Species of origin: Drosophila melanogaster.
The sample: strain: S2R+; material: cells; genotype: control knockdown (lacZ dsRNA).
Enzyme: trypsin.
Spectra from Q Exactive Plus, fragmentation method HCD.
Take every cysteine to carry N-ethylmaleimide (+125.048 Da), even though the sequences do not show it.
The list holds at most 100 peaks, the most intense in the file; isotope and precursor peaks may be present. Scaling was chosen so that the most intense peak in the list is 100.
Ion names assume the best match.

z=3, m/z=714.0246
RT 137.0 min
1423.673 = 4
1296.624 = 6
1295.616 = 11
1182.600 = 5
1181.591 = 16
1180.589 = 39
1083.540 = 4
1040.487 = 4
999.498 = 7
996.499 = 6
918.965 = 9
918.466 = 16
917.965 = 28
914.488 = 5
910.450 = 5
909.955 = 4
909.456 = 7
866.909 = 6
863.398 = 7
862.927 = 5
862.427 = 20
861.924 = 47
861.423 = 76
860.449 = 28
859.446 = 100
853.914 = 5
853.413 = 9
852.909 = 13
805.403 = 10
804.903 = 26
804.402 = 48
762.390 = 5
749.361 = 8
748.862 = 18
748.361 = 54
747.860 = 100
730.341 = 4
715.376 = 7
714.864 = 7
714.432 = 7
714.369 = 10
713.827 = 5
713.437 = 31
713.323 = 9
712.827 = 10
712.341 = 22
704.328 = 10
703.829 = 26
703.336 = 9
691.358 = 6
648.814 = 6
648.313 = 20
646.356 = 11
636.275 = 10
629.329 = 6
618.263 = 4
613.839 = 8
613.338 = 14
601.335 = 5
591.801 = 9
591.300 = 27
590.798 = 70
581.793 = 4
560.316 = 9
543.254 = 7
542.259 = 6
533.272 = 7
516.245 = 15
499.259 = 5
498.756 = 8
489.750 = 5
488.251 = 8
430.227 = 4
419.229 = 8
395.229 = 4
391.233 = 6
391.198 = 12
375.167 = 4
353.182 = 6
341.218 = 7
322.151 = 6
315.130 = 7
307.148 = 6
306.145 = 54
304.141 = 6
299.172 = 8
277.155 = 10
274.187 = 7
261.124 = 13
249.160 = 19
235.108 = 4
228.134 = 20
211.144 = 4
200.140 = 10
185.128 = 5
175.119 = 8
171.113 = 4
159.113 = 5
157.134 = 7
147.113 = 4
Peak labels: y1 at 175.119; y5 at 560.316; y6 at 691.358; y7 at 762.390; y8 at 859.446; y8++ at 430.227; y9 at 996.499; y9++ at 498.756; y10 at 1083.540; y11 at 1180.589; y11++ at 590.798; y12 at 1295.616; y12++ at 648.313; y13 at 1423.673; y13++ at 712.341; y14++ at 747.860; y15++ at 804.402; y16++ at 861.423; y17++ at 917.965; y18++ at 999.498; b3 at 306.145; b4 at 419.229; b5 at 533.272; b6 at 646.356; y9-H2O++ at 489.750; y11-H2O++ at 581.793; y13-H2O++ at 703.336; y13-NH3++ at 703.829; y16-NH3++ at 852.909; y17-NH3++ at 909.456; b5-NH3 at 516.245; b6-NH3 at 629.329; a4 at 391.233; internal LA-CO at 157.134; internal LA at 185.128; internal LN-CO at 200.140; internal LN at 228.134; internal AY at 235.108; internal YL-CO at 249.160; internal YL at 277.155; internal NLA at 299.172; internal PSH-H2O at 304.141; internal AQD at 315.130; internal PSH at 322.151; internal LNL at 341.218; internal YLN at 391.198; b3 iso1 at 307.148; y9++ iso1 at 499.259; y11++ iso1 at 591.300; y11++ iso2 at 591.801; y12++ iso1 at 648.814; y13-NH3++ iso1 at 704.328; y14++ iso1 at 748.361; y14++ iso2 at 748.862; y14++ iso3 at 749.361; y15++ iso1 at 804.903; y15++ iso2 at 805.403; y16-NH3++ iso1 at 853.413; y16-NH3++ iso2 at 853.914; y8 iso1 at 860.449; y16++ iso1 at 861.924; y16++ iso2 at 862.427; y16++ iso3 at 862.927; y17-NH3++ iso1 at 909.955; y17-NH3++ iso2 at 910.450; y17++ iso1 at 918.466; y17++ iso2 at 918.965; y11 iso1 at 1181.591; y11 iso2 at 1182.600; y12 iso1 at 1296.624
Call: AAYLNLAQDPSHPAMSLNAR
Estimated probability: 0.99
Modifications: none | Formula: C92H146N28O29S | Theoretical neutral mass: 2139.0531 Da | Error: -0.5 ppm | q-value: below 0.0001 | Neutral mass: 2139.052 Da | Order taken from the database: S16-A19